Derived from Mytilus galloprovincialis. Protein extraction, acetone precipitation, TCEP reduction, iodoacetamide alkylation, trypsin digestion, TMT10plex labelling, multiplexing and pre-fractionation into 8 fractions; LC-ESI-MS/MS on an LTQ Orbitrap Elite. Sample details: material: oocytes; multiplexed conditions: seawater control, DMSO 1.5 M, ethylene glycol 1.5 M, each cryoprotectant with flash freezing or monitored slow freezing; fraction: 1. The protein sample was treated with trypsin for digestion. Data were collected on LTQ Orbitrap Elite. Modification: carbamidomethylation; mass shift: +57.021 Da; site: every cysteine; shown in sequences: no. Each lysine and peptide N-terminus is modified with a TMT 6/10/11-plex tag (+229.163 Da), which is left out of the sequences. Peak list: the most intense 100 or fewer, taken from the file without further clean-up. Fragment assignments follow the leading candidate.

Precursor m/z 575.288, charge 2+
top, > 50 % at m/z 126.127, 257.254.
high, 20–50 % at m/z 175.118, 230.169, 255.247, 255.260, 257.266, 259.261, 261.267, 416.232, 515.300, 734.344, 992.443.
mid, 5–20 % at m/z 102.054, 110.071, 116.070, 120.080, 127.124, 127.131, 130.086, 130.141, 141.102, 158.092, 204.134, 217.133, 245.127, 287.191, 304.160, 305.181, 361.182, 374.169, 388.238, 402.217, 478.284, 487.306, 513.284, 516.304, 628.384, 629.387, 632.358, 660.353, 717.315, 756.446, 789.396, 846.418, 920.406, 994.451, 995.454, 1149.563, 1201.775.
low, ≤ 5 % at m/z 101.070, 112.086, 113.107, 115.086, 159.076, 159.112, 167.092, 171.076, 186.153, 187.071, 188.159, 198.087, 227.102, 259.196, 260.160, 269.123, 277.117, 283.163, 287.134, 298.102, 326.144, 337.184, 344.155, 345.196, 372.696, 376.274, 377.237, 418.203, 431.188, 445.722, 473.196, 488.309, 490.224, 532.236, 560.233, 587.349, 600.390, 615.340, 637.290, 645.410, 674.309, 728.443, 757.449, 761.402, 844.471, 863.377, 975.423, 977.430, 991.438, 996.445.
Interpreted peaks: 175.118 (y1), 304.160 (y2), 361.182 (y3), 490.224 (y4), 637.290 (y5), 734.344 (y6), 287.191 (b1), 416.232 (b2), 513.284 (b3), 660.353 (b4), 789.396 (b5), 846.418 (b6), 158.092 (y1-17), 287.134 (y2-17), 344.155 (y3-17), 473.196 (y4-17), 717.315 (y6-17), 259.196 (a1), 388.238 (a2), 632.358 (a4), 761.402 (a5), 1149.563 (p), 374.169 (internal EPF), 431.188 (internal PFEG), 560.233 (internal PFEGQ(deam)), 102.054 (imm. E), 112.086 (imm. R-17), 120.080 (imm. F), 230.169 (intact tag), 126.127 (tag reporter), 127.124 (tag reporter), 127.131 (tag reporter), 130.141 (tag reporter)
Candidates, best first: {"GEPFEGQ(deam)R": "confident, 99%"}
Mods: deamidation on Q7; Share of listed intensity explained: 42%; Backbone bonds with an ion: 7 of 7; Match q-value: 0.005; Protein: Cell wall hydrolase SleB domain-containing protein (MGAL_10B075884, A0A8B6GPE0); Species: Mytilus galloprovincialis